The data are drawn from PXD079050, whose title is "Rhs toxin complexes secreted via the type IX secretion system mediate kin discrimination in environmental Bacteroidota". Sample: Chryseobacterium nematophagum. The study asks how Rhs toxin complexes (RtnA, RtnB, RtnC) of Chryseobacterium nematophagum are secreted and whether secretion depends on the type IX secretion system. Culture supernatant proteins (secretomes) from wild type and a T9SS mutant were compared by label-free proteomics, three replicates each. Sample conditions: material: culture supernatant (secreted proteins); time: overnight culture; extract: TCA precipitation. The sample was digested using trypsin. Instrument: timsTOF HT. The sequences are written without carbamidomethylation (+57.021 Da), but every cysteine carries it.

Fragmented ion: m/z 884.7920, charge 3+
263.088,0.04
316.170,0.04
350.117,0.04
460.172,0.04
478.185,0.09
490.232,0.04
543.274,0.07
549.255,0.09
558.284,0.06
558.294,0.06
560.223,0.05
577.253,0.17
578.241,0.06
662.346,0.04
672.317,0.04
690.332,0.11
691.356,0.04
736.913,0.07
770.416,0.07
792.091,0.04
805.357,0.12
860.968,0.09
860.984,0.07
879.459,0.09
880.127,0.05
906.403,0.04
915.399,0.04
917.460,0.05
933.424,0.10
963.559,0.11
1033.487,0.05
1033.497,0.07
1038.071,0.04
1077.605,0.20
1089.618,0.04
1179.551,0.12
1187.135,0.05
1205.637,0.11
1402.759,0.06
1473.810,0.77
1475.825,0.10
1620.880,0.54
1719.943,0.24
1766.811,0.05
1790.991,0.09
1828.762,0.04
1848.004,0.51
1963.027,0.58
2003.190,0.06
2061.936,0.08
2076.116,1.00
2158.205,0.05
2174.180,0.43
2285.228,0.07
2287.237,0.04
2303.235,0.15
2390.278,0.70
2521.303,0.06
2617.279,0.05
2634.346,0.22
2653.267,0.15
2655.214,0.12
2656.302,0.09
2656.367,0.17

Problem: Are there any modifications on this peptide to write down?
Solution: Yes. On the peptide: deamidation on Q15.

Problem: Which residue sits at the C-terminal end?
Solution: It is lysine (K).

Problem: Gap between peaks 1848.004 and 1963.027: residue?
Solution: The spacing of 115.023 matches aspartate (D), whose residue mass is 115.027.

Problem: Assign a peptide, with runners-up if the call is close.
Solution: MMSQVLDGAVFPGIQ[Deamidated]GGPLEHVIAGK (0.95)

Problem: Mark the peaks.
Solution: 263.088 [b2+]; 350.117 [b3+]; 460.172 [b4-H2O+]; 478.185 [b4+]; 549.255 [a5+]; 560.223 [b5-NH3+]; 577.253 [b5+]; 672.317 [b6-H2O+]; 690.332 [b6+]; 805.357 [b7+]; 915.399 [b9-H2O+]; 933.424 [b9+]; 963.559 [y9+]; 1077.605 [y11+]; 1179.551 [b11+]; 1187.135 [y24-NH3++]; 1473.810 [y15+]; 1620.880 [y16+]; 1719.943 [y17+]; 1790.991 [y18+]; 1848.004 [y19+]; 1963.027 [y20+]; 2076.116 [y21+]; 2285.228 [y23-H2O+]; 2303.235 [y23+]; 2390.278 [y24+]; 2521.303 [y25+]

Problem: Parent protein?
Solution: Serine hydroxymethyltransferase (glyA, A0A3M7TFI4), residues 250 to 275.

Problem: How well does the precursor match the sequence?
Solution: m/z (calc) = 884.7890; error = +3.4 ppm.

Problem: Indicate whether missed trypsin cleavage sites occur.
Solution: None were missed.

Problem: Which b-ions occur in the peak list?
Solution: b2, b3, b4, b5, b6, b7, b9 and b11.